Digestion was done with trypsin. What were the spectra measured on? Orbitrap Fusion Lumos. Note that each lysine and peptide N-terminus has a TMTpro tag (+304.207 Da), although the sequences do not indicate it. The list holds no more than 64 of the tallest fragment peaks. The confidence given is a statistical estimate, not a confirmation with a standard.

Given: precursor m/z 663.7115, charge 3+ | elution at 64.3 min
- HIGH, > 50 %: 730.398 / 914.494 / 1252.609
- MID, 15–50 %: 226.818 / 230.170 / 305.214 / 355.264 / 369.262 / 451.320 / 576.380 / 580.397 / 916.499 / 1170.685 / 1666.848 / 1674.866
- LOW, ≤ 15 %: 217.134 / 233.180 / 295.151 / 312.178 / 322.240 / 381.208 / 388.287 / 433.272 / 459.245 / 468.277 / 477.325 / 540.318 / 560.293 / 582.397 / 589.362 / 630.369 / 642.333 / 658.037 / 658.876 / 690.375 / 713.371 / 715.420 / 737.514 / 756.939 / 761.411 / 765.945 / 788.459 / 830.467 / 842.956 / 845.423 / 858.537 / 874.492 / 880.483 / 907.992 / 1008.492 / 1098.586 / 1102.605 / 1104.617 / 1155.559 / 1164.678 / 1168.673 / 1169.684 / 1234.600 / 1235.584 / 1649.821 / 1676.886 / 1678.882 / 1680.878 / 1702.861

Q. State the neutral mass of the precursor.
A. 1988.113 Da. Working: subtract the proton mass 1.00728 from the m/z, then multiply by 3.

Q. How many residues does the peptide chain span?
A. Length: 11 residues.

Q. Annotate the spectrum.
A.
- y(2) +HR, 312.18
- y(3) +F, 459.25
- y(4) +T, 560.29
- y(6) +GL, 730.40
- y(7) +D, 845.42
- y(8) +Y, 1008.49
- y(9) +F, 1155.56
- y(10) +P, 1252.61
- b(1) +K, 737.51
- b(1)++, 369.26
- b(5)++, 630.37
- b(6)++ +G, 658.88
- b(7)++ +L, 715.42
- b(8)++ +T, 765.95
- y(2)-NH3, 295.15
- y(6)-NH3, 713.37
- y(10)-H2O, 1234.60
- y(10)-NH3, 1235.58
- b(8)-H2O++, 756.94
- b(9)-H2O++, 830.47
- prec-NH3+++, 658.04
- tag ion, 305.21

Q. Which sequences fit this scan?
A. KPFYDGLTFHR
Conf.: 0.99

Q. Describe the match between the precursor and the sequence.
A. The computed m/z is 663.7116; the error is therefore -0.1 ppm.

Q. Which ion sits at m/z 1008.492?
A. m/z 1008.492 is labelled y(8), which refers to the last 8 residues (YDGLTFHR), charge 1+.